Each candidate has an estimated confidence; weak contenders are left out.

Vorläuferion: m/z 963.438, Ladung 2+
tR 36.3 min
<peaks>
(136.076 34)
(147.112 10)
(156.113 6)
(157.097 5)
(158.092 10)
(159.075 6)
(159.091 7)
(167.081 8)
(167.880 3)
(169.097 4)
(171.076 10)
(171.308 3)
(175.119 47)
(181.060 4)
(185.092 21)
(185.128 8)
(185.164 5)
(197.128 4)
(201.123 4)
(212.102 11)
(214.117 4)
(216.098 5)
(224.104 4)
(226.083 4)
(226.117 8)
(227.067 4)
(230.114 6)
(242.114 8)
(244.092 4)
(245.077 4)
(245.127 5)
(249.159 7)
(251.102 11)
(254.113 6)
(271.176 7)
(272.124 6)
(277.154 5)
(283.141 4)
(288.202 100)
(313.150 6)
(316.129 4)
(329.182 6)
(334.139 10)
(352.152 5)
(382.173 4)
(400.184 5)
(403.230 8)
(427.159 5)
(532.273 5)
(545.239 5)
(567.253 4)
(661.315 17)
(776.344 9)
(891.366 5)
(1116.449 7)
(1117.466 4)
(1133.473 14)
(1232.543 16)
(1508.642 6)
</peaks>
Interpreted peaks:
m/z 136.076: immonium Y
m/z 158.092: y1-NH3
m/z 159.075: internal GT
m/z 175.119: y1
m/z 212.102: b3-H2O
m/z 214.117: internal VN
m/z 216.098: internal QD-CO
m/z 227.067: internal DE-H2O
m/z 230.114: b3
m/z 244.092: internal QD
m/z 245.077: internal DE
m/z 249.159: internal YL-CO
m/z 251.102: internal SY
m/z 271.176: y2-NH3
m/z 277.154: internal YL
m/z 288.202: y2
m/z 313.150: b4-H2O
m/z 334.139: internal TSY-H2O
m/z 352.152: internal TSY
m/z 400.184: b5-H2O
m/z 403.230: y3
m/z 532.273: y4
m/z 661.315: y5
m/z 776.344: y6
m/z 891.366: y7
m/z 1116.449: y9-NH3
m/z 1133.473: y9
m/z 1232.543: y10
Proposed peptides:
1) AGTTSYLVNQDDEEDLR (prob. 99%)
Formula: C79H124N22O34
Cleavages seen: 10 of 16
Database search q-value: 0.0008
Residues whose order the peaks leave open: A1-T3, T4-L7, N9-Q10

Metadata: Digestion was done with trypsin. Fragmentation method: HCD.